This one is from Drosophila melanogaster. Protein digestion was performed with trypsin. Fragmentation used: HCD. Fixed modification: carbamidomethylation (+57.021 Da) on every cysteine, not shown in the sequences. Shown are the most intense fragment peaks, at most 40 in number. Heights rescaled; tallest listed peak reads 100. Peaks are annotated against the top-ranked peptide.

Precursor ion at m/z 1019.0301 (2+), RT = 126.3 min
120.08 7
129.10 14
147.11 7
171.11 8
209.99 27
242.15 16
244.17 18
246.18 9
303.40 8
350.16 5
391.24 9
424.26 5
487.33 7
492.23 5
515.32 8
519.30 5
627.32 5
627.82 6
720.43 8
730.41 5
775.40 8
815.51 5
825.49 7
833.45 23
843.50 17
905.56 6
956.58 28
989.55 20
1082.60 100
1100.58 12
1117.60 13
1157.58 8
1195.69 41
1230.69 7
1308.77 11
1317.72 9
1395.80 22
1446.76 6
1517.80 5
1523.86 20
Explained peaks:
ion	m/z
y8	833.45
y10	989.55
y2	244.17
b3	242.15
y1-H2O	129.10
y11	1117.60
y11-NH3	1100.58
y3	391.24
y13	1317.72
b2	171.11
y1	147.11
y12	1230.69
imm F	120.08
y14	1446.76
y4	519.30
y15	1517.80
int. AMF	350.16
Assignment: VAAMFAESIQGVGGTVQFPK
Match confidence: 99%
Alternative assignments: none
PTMs: none; Chemical formula: C92H145N23O27S; Share of listed intensity explained: 34%; Bonds covered: 13 of 19; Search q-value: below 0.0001; Precursor neutral mass: 2036.046 Da